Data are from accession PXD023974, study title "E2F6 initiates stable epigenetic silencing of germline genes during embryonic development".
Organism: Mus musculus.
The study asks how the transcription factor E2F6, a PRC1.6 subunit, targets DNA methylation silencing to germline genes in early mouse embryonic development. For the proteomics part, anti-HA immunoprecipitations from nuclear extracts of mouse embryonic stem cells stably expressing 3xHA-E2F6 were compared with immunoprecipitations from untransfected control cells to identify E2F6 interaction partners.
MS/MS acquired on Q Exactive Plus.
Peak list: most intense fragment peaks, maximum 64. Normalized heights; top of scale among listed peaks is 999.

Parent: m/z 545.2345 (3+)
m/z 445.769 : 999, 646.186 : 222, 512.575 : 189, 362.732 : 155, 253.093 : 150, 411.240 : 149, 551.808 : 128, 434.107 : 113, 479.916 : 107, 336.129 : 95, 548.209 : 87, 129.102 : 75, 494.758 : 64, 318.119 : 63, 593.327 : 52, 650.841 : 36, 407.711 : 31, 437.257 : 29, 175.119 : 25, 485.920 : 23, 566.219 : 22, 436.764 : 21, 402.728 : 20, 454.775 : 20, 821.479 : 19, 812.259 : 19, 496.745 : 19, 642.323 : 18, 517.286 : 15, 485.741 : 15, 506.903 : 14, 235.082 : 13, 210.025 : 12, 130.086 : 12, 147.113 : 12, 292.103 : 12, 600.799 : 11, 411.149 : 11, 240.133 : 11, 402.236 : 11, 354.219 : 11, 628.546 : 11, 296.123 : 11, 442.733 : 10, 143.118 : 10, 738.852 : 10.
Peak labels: none made
Ranking: none found
Measured neutral mass: 1632.682 Da